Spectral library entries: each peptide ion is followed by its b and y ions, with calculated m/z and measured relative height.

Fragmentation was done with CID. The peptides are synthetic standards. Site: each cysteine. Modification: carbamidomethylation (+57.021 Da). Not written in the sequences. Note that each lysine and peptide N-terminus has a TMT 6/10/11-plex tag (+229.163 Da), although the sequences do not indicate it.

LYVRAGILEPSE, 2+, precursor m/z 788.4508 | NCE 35
1244.756 | 0.39 b(9); 1115.714 | 0.12 b(8); 1002.630 | 0.08 b(7); 971.516 | 0.04 y(9);
889.546 | 0.03 b(6); 832.524 | 0.02 b(5); 815.415 | 0.02 y(8); 761.487 | 0.05 b(4);
744.377 | 0.04 y(7); 714.924 | 0.15 b(11)^2+; 687.356 | 0.02 y(6); 671.408 | 0.16 b(10)^2+;
622.882 | 1.00 b(9)^2+; 605.386 | 0.03 b(3); 558.361 | 0.16 b(8)^2+; 535.796 | 0.01 y(10)^2+;
501.819 | 0.07 b(7)^2+; 445.276 | 0.02 b(6)^2+; 343.254 | 0.02 b(1); 332.145 | 0.14 y(3);
235.092 | 0.02 y(2)

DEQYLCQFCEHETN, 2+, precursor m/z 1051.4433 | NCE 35
1757.689 | 0.03 y(13); 1739.735 | 0.03 b(11); 1628.647 | 0.01 y(12); 1602.677 | 0.26 b(10);
1500.588 | 0.02 y(11); 1473.634 | 0.12 b(9); 1337.525 | 0.03 y(10); 1313.603 | 0.20 b(8);
1224.441 | 0.07 y(9); 1166.535 | 0.20 b(7); 1064.410 | 0.01 y(8); 1038.476 | 0.05 b(6);
985.417 | 0.37 b(13)^2+; 936.352 | 0.08 y(7); 934.893 | 1.00 b(12)^2+; 879.348 | 0.10 y(13)^2+;
878.446 | 0.29 b(5); 870.371 | 0.32 b(11)^2+; 814.827 | 0.01 y(12)^2+; 789.283 | 0.05 y(6);
765.362 | 0.15 b(4); 629.253 | 0.01 y(5); 612.724 | 0.01 y(9)^2+; 602.298 | 0.08 b(3);
500.210 | 0.04 y(4); 474.240 | 0.06 b(2); 345.197 | 0.06 b(1)

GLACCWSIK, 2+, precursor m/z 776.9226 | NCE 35
1266.654 | 0.10 y(8); 1177.570 | 0.35 b(8); 1153.570 | 0.44 y(7); 1082.532 | 0.43 y(6);
1064.485 | 0.49 b(7); 977.453 | 0.28 b(6); 922.502 | 0.38 y(5); 791.374 | 0.23 b(5);
762.471 | 0.41 y(4); 633.830 | 0.03 y(8)^2+; 631.344 | 0.30 b(4); 577.288 | 0.20 y(7)^2+;
576.392 | 0.59 y(3); 541.770 | 0.03 y(6)^2+; 489.360 | 0.39 y(2); 471.313 | 0.34 b(3);
400.276 | 0.42 b(2); 376.276 | 1.00 y(1); 287.192 | 0.24 b(1)

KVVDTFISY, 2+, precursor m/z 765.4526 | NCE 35
1261.792 | 0.05 b(7); 1148.708 | 0.08 b(6); 1001.640 | 0.04 b(5); 900.592 | 0.07 b(4);
785.565 | 0.04 b(3); 686.497 | 0.03 b(2); 674.916 | 0.59 b(8)^2+; 631.400 | 1.00 b(7)^2+;
587.428 | 0.04 b(1); 574.858 | 0.98 b(6)^2+; 501.323 | 0.23 b(5)^2+; 450.800 | 0.53 b(4)^2+;
269.113 | 0.01 y(2)

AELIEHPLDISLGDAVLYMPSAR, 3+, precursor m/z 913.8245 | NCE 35
1817.947 | 0.04 y(17); 1607.810 | 0.06 y(15); 1492.783 | 0.06 y(14); 1379.699 | 0.33 y(13);
1360.767 | 0.04 b(10); 1292.667 | 0.19 y(12); 1283.177 | 0.04 b(22)^2+; 1247.683 | 0.06 b(9);
1220.133 | 0.02 y(22)^2+; 1179.583 | 0.65 y(11); 1155.616 | 0.44 b(19)^2+; 1132.656 | 0.04 b(8);
1122.561 | 0.17 y(10); 1099.070 | 0.04 y(20)^2+; 1090.096 | 0.57 b(18)^2+; 1019.572 | 0.04 b(7);
1008.564 | 0.87 b(17)^2+; 1007.534 | 0.22 y(9); 978.006 | 0.04 y(18)^2+; 952.022 | 0.91 b(16)^2+;
936.497 | 0.24 y(8); 922.520 | 0.35 b(6); 902.488 | 0.44 b(15)^2+; 866.970 | 0.72 b(14)^2+;
860.951 | 0.13 y(16)^2+; 837.429 | 0.67 y(7); 809.456 | 0.33 b(13)^2+; 804.409 | 0.04 y(15)^2+;
785.461 | 0.44 b(5); 780.945 | 0.48 b(12)^2+; 746.895 | 0.04 y(14)^2+; 724.345 | 0.65 y(6);
690.353 | 0.04 y(13)^2+; 680.887 | 0.56 b(10)^2+; 656.418 | 0.15 b(4); 646.837 | 0.02 y(12)^2+;
624.345 | 1.00 b(9)^2+; 590.295 | 0.02 y(11)^2+; 566.832 | 0.19 b(8)^2+; 561.281 | 0.41 y(5);
543.334 | 0.07 b(3); 510.290 | 0.04 b(7)^2+; 461.763 | 0.17 b(6)^2+; 430.241 | 0.35 y(4)